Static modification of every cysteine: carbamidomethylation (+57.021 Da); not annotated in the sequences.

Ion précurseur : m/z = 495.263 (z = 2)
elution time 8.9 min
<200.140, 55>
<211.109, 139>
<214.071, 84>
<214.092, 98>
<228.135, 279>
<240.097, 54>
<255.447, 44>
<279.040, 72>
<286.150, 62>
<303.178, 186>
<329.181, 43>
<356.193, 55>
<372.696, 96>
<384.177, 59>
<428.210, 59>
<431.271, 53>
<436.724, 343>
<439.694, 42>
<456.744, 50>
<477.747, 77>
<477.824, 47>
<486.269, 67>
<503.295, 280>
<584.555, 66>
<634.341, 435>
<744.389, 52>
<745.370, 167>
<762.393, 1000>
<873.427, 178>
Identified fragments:
a2 200.140
b2-NH3 211.109
b2 228.135
y2-NH3 286.150
y2 303.178
int. K(+72.02)Q 329.181
b3 356.193
y3-NH3 486.269
y3 503.295
y4 634.341
y5-NH3 745.370
y5 762.393
y6-NH3 873.427
Sequences that fit:
1. VQQMK(+72.02)QR, probability 90%
PTMs: lactylation on K5
Bond coverage: 4 of 6
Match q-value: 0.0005
Species: Homo sapiens
Measured neutral mass: 988.511 Da

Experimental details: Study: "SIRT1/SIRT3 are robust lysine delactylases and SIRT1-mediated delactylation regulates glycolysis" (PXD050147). The biological source of the sample is Homo sapiens. The study asks whether the sirtuins SIRT1 and SIRT3 remove lysine lactylation (Kla) and which proteins they target. Proteins from wild-type, SIRT1 knockout and SIRT3 knockout HepG2 cells were digested, and lactylated or acetylated peptides were enriched with pan-specific antibodies and quantified. HepG2 cell lysates were digested in solution with trypsin. Peptides were enriched with pan anti-Kla or pan anti-Kac antibody beads in NETN buffer, eluted with 0.1% TFA, and analysed label-free on a Q Exactive HF. Sample conditions: strain: HepG2; material: cells; health: hepatoblastoma; genotype: SIRT1 knockout; extract: lysine lactylation peptide enrichment (pan anti-Kla). Protease used: trypsin. The fragmentation method was HCD, and the measurements were made on Q Exactive HF.